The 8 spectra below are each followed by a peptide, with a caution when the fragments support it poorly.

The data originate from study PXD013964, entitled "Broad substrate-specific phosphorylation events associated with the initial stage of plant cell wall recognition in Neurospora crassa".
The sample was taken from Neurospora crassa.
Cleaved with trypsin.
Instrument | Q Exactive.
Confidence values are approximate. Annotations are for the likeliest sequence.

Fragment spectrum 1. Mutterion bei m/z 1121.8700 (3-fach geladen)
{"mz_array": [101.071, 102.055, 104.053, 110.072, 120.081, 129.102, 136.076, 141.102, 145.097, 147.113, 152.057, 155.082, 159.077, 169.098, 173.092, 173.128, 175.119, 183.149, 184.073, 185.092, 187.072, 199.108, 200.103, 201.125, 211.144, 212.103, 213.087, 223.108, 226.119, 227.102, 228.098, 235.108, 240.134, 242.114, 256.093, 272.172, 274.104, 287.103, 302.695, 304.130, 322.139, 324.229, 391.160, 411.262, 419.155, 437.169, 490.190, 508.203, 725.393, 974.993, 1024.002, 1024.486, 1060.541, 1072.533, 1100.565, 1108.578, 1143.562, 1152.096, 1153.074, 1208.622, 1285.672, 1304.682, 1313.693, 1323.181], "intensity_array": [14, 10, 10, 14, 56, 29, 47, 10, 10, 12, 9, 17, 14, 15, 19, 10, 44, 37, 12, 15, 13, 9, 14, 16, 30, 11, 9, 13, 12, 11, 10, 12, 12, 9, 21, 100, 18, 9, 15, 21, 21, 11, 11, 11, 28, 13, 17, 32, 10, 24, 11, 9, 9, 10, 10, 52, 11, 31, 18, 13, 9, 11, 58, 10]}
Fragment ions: 175.12 is y1; 272.17 is y2; 187.07 is b2; 274.10 is b3; 437.17 is b4; 508.20 is b5; 725.39 is y7-98; 974.99 is y19-98^2; 1108.58 is y22-98^2; 1152.10 is y23-98^2; 1208.62 is y24-98^2; 1313.69 is y26-98^2; 256.09 is b3-18; 419.16 is b4-18; 490.19 is b5-18; 159.08 is a2; 155.08 is internal PG; 173.13 is internal LS-28; 183.15 is internal PL-28; 185.09 is internal SP; 201.13 is internal LS; 211.14 is internal PL; 235.11 is internal YA; 242.11 is internal SPG; 304.13 is internal ASY-18; 322.14 is internal ASY; 324.23 is internal PLL; 411.26 is internal PLLS; 104.05 is imm(M); 136.08 is imm(Y)
Peptide candidates: {"DASYAMPLLSPGLPSSPRPMPMGVSSPSLS(ph)PR via the M+1 peak": "40%", "DASYAMPLLSPGLPSSPRPMPMGVSS(ph)PSLSPR via the M+1 peak": "35%", "DASYAMPLLSPGLPSSPRPMPMGVSSPS(ph)LSPR via the M+1 peak": "10%", "none of these": "15%"}
The fragments leave the site open.
Measured neutral mass: 3362.588 Da (M+1 peak)

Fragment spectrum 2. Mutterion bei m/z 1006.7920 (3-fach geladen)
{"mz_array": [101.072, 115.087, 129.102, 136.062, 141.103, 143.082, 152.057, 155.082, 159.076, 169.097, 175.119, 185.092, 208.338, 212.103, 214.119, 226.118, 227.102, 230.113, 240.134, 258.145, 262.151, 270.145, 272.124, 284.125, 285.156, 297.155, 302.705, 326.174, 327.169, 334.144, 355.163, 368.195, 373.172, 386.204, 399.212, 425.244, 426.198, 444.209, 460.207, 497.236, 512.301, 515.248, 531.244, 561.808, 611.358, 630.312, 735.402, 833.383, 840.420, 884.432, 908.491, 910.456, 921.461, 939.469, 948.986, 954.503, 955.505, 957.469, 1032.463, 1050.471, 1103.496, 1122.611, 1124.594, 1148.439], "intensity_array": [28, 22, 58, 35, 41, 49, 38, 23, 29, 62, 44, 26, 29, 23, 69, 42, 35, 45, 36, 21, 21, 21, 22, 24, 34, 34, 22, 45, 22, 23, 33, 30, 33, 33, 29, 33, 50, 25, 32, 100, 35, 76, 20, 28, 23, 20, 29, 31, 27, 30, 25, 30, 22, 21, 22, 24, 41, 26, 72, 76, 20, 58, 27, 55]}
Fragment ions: 1148.44 is y11; 143.08 is b2; 214.12 is b3; 285.16 is b4; 386.20 is b5; 515.25 is b6; 840.42 is b9; 939.47 is b10; 129.10 is y1-18; 258.15 is y2-17; 1050.47 is y11-98; 368.20 is b5-18; 497.24 is b6-18; 921.46 is b10-18; 115.09 is a2; 212.10 is internal SAA-18; 230.11 is internal SAA; 240.13 is internal AAP; 272.12 is internal GVD; 326.17 is internal PEV; 327.17 is internal AAPS; 373.17 is internal AATE; 101.07 is imm(Q)
Peptide candidates: {"AAAATEPEVVSTGVDAVSAAAPSSSSSS(ph)SSQK via the M+2 peak": "25%", "AAAATEPEVVSTGVDAVSAAAPSSSSSSS(ph)SQK via the M+2 peak": "20%", "AAAATEPEVVSTGVDAVSAAAPSSSSS(ph)SSSQK via the M+2 peak": "15%", "AAAATEPEVVSTGVDAVSAAAPSSSSSSSS(ph)QK via the M+2 peak": "15%", "none of these": "25%"}
The fragments leave the site open.
Measured neutral mass: 3017.354 Da (M+2 peak)

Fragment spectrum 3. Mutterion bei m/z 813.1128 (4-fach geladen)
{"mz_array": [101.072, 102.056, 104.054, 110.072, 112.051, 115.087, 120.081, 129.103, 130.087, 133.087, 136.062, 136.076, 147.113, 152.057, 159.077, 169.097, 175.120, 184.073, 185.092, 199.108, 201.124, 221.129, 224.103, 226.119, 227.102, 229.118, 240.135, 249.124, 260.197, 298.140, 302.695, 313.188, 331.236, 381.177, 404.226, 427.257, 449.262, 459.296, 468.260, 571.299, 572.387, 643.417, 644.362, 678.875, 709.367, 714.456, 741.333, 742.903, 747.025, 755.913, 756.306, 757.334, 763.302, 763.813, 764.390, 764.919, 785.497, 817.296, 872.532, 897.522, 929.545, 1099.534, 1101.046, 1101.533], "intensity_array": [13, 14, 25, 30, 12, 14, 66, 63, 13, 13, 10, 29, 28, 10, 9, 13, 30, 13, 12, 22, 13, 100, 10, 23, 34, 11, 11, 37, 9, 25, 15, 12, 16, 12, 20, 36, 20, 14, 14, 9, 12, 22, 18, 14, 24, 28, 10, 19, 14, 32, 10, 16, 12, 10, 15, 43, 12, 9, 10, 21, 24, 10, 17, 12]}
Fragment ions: 147.11 is y1; 260.20 is y2; 331.24 is y3; 459.30 is y4; 572.39 is y5; 643.42 is y6; 714.46 is y7; 785.50 is y8; 872.53 is y9; 929.55 is y10; 249.12 is b2; 129.10 is y1-18; 130.09 is y1-17; 221.13 is a2; 298.14 is internal PEA; 313.19 is internal ALQ; 101.07 is imm(Q); 102.06 is imm(E); 104.05 is imm(M); 120.08 is imm(F); 136.08 is imm(Y)
Peptide candidates: {"TFYSSSAFS(ph)PSSETPEATSSGMGSAAALQALK via the M+1 peak": "30%", "TFYS(ph)SSAFSPSSETPEATSSGMGSAAALQALK via the M+1 peak": "15%", "TFYSS(ph)SAFSPSSETPEATSSGMGSAAALQALK via the M+1 peak": "15%", "TFYSSS(ph)AFSPSSETPEATSSGMGSAAALQALK via the M+1 peak": "10%", "none of these": "30%"}
The fragments leave the site open.
Measured neutral mass: 3248.422 Da (M+1 peak)

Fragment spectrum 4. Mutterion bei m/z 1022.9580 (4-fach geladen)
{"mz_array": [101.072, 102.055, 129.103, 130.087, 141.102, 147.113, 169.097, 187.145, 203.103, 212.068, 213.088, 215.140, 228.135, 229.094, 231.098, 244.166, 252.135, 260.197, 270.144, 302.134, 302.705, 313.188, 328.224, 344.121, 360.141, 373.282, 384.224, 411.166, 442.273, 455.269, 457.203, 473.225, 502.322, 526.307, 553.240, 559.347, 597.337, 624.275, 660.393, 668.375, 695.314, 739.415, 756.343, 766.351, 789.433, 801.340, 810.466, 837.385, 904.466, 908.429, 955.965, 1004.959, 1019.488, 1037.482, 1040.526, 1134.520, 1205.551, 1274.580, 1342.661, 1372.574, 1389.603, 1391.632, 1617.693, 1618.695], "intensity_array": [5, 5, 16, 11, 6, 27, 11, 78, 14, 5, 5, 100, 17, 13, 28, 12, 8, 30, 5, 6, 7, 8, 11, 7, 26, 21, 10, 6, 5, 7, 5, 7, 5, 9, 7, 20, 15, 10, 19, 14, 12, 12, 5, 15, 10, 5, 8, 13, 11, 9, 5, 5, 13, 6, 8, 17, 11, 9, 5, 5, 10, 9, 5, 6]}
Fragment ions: 147.11 is y1; 244.17 is y2; 411.17 is y3; 553.24 is y5; 624.28 is y6; 695.31 is y7; 766.35 is y8; 837.39 is y9; 908.43 is y10; 231.10 is b2; 360.14 is b3; 473.23 is b4; 1134.52 is b20^2; 1205.55 is b22^2; 1391.63 is b26^2; 129.10 is y1-18; 130.09 is y1-17; 313.19 is y3-98; 384.22 is y4-98; 228.14 is y5-98^2; 597.34 is y7-98; 668.38 is y8-98; 739.42 is y9-98; 213.09 is b2-18; 756.34 is b7-18; 203.10 is a2; 141.10 is internal AP-28; 169.10 is internal AP; 252.14 is internal TAP-18; 270.14 is internal TAP; 302.13 is internal ETA; 102.06 is imm(E)
Peptide candidates: {"TEEIETAPAPEPEAERRPS(ph)PAAATAEPATEAAAAAAAS(ph)PK via the M+1 peak": "55%", "TEEIET(ph)APAPEPEAERRPSPAAATAEPATEAAAAAAAS(ph)PK via the M+1 peak": "35%"}
The fragments leave the site open.
Measured neutral mass: 4087.803 Da (M+1 peak)

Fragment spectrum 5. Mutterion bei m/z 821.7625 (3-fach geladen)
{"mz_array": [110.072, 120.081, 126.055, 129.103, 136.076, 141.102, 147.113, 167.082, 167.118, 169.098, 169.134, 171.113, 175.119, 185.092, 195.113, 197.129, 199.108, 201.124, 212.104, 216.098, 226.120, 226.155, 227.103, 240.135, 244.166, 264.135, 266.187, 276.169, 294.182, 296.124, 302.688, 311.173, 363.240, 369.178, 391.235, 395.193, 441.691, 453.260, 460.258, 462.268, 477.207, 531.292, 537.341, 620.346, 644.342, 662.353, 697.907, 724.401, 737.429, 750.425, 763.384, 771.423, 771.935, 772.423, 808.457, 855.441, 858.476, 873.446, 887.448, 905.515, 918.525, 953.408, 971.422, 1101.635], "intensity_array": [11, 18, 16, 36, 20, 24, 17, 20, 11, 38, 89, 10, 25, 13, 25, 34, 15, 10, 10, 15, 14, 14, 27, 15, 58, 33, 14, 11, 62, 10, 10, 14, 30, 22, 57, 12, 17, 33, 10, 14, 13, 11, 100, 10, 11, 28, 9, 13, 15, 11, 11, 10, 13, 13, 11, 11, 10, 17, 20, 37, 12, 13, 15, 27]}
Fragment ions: no assignments
Peptide candidates: no reliable match
Measured neutral mass: 2462.266 Da

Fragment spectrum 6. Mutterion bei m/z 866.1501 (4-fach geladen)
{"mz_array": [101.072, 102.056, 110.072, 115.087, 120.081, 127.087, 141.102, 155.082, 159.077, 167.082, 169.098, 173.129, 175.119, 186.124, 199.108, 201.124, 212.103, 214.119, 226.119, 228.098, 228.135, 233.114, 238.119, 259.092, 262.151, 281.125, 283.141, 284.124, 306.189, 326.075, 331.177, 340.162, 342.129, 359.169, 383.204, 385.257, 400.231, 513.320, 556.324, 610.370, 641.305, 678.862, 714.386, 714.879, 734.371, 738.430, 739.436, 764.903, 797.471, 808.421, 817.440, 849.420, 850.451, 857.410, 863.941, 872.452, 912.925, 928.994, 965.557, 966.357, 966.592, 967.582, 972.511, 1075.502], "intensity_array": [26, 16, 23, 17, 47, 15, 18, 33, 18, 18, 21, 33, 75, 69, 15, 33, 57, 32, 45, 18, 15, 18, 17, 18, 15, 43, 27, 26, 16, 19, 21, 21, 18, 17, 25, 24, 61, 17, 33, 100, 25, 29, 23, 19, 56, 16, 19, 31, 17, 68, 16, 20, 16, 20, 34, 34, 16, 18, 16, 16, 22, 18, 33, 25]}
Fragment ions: 175.12 is y1; 400.23 is y3; 556.32 is y5; 797.47 is y8; 857.41 is y16^2; 383.20 is y3-17; 678.86 is y13-98^2; 714.39 is y14-98^2; 764.90 is y15-98^2; 808.42 is y16-98^2; 872.45 is y17-98^2; 912.93 is y17-17^2; 928.99 is y18-98^2; 972.51 is y19-98^2; 228.14 is internal GLG; 284.12 is internal PAD; 101.07 is imm(Q); 120.08 is imm(F)
Peptide candidates: {"FSGGSGPSSDSPADGLSLQSTAGNRYS(ph)AGLGVPQR via the M+1 peak": "80%", "none of these": "20%"}
Measured neutral mass: 3460.571 Da (M+1 peak)

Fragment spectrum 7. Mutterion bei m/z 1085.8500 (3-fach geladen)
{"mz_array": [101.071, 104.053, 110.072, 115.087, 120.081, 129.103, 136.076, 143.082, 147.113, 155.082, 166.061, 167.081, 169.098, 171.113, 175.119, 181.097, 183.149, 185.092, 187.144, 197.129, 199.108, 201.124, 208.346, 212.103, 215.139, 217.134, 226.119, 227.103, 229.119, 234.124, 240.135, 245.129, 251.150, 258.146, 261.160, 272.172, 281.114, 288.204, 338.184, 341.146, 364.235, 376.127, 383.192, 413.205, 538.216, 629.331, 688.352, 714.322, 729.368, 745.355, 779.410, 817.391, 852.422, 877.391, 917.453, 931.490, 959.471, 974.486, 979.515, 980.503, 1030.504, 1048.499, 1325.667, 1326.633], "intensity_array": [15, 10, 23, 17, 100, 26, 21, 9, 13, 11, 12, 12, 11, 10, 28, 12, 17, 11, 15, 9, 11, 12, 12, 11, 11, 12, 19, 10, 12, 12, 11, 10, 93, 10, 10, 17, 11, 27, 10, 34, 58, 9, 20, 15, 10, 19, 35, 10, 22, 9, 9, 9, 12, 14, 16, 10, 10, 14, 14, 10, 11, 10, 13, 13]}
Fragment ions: 147.11 is y1; 688.35 is y6; 817.39 is y7; 959.47 is y9; 1030.50 is y10; 215.14 is b2; 129.10 is y1-18; 258.15 is y2-18; 197.13 is b2-18; 413.21 is b4-17; 187.14 is a2; 120.08 is imm(F)
Peptide candidates: {"TLTNIET(ph)ARPFDELTVDEVAAAEPSIDEK via the M+1 peak": "15%", "TLTNIETARPFDELT(ph)VDEVAAAEPSIDEK via the M+1 peak": "15%", "TLT(ph)NIETARPFDELTVDEVAAAEPSIDEK via the M+1 peak": "15%", "TLT(ph)N(deam)IETARPFDELTVDEVAAAEPSIDEK": "10%", "none of these": "45%"}
Measured neutral mass: 3254.528 Da (M+1 peak)

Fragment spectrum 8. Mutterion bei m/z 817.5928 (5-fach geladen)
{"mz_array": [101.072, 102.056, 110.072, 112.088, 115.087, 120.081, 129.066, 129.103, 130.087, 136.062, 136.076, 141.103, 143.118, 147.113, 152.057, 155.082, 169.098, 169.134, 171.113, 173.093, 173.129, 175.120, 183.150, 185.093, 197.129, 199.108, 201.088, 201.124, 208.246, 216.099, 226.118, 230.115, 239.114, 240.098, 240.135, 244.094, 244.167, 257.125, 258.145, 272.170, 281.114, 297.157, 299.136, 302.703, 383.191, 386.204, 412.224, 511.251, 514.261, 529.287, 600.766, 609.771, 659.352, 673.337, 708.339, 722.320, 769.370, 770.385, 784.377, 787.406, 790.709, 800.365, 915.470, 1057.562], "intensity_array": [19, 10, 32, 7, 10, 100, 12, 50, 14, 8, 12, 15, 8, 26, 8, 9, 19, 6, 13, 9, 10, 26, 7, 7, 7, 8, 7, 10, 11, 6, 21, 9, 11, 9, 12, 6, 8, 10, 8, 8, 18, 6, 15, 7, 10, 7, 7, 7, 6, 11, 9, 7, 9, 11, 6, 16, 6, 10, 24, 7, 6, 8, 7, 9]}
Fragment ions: 147.11 is y1; 659.35 is y5; 787.41 is y6; 915.47 is y7; 609.77 is b11^2; 722.32 is b13^2; 129.10 is y1-18; 130.09 is y1-17; 258.15 is y2-17; 386.20 is y3-17; 514.26 is y4-17; 770.39 is y6-17; 600.77 is b11-18^2; 673.34 is b13-98^2; 383.19 is internal PGID; 511.25 is internal PGIDQ; 101.07 is imm(Q); 102.06 is imm(E); 110.07 is imm(H); 112.09 is imm(R-17)
Peptide candidates: {"RLSSAQSHS(ph)PSPQPPPSVEEHTLPGIDQQQQQQQQK via the M+1 peak": "35%", "RLSSAQSHSPS(ph)PQPPPSVEEHTLPGIDQQQQQQQQK via the M+1 peak": "10%", "RLSSAQS(ph)HSPSPQPPPSVEEHTLPGIDQQQQQQQQK via the M+1 peak": "5%", "none of these": "50%"}
The fragments leave the site open.
Measured neutral mass: 4082.928 Da (M+1 peak)